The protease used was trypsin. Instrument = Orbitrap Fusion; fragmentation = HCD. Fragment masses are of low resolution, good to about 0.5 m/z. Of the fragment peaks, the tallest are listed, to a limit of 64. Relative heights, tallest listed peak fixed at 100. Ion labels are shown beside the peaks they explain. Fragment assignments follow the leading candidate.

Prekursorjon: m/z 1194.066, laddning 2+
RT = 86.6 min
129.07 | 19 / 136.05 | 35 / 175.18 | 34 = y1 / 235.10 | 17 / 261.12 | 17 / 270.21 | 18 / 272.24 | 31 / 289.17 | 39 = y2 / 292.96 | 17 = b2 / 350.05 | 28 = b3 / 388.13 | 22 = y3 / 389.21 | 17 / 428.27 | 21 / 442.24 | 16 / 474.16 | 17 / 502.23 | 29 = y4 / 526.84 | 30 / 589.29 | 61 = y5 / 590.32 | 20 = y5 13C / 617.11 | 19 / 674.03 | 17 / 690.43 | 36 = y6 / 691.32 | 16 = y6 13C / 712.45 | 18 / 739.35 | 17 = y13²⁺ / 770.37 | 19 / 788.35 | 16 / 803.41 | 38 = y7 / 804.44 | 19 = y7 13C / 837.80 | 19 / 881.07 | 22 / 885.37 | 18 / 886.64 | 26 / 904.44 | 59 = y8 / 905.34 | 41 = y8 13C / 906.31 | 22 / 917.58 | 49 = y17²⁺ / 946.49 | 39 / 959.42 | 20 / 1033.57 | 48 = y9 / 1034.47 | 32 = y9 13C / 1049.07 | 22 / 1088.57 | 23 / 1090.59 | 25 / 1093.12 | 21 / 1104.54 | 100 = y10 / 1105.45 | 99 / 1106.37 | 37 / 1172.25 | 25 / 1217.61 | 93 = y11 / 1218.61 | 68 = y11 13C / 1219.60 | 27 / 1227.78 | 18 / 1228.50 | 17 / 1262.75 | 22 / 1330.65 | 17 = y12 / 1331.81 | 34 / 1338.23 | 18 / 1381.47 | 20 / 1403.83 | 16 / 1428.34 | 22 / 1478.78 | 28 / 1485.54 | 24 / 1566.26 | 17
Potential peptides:
  YEGFGPN(deam)GSM(ox)IIAETLTSNVNR 85%
Modified residues: deamidation on N7 and oxidation on M10
Molecular formula: C102H159N27O37S
Monoisotopic mass: 2386.1111 Da
Share of listed intensity explained: 47%
Backbone bonds with an ion: 16 of 21